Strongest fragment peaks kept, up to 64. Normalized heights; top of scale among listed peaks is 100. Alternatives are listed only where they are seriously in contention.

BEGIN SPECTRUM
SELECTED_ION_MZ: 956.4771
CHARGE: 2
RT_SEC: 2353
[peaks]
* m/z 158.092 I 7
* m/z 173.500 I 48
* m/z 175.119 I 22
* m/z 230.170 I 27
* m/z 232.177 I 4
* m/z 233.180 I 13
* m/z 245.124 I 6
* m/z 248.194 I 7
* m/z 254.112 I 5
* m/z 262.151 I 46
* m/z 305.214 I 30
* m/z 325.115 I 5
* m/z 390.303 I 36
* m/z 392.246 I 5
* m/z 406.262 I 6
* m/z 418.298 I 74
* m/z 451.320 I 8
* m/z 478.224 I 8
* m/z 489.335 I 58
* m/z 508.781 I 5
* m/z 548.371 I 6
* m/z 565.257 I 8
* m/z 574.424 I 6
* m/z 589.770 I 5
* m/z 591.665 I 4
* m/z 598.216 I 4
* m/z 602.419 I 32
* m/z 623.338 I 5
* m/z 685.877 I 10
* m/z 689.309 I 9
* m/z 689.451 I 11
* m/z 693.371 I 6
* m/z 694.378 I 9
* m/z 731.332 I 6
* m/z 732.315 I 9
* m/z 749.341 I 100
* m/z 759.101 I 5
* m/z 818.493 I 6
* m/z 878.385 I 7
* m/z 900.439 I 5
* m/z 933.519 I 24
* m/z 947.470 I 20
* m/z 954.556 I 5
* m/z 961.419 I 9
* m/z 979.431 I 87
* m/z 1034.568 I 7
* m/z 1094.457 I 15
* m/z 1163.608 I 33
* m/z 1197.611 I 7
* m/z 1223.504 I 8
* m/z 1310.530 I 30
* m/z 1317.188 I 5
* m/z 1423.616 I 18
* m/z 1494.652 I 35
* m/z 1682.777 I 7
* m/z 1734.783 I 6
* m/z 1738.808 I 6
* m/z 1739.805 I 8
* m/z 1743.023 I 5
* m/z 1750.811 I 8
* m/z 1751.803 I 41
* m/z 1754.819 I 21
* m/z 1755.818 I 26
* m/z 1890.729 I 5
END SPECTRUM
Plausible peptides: {"[TMTpro]-LALSEDTEPSSSESR": "confident, 99%"}
Modified residues: a TMTpro tag on the N-terminus; Formula: C72[13C]7H131N19[15N]2O33; Matched intensity: 68%; Cleavages seen: 12 of 14; Source protein: Family with sequence similarity 171, member A2 (Fam171a2, D3ZT47); Position in protein: 720-734; Neutral mass: 1910.940 Da
Assigned peaks: [(158.092, "y1-NH3+"), (175.119, "y1+"), (245.124, "y2-NH3+"), (262.151, "y2+"), (305.214, "tag ion"), (390.303, "a1+"), (418.298, "b1+"), (478.224, "y4+"), (489.335, "b2+"), (565.257, "y5+"), (574.424, "a3+"), (602.419, "b3+"), (689.451, "b4+"), (731.332, "y7-H2O+"), (732.315, "y7-NH3+"), (749.341, "y7+"), (818.493, "b5+"), (878.385, "y8+"), (933.519, "b6+"), (947.470, "precursor-H2O++"), (961.419, "y9-H2O+"), (979.431, "y9+"), (1034.568, "b7+"), (1094.457, "y10+"), (1163.608, "b8+"), (1223.504, "y11+"), (1310.530, "y12+"), (1423.616, "y13+"), (1494.652, "y14+")]

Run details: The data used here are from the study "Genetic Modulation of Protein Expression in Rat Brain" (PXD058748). In terms of species, the sample is from Rattus norvegicus. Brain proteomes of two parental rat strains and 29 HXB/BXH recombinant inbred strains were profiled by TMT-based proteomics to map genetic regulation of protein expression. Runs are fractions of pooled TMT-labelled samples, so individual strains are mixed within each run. The sample: material: whole brain. Enzyme used for proteolysis: trypsin. MS2 spectra: HCD, acquired on Orbitrap Fusion.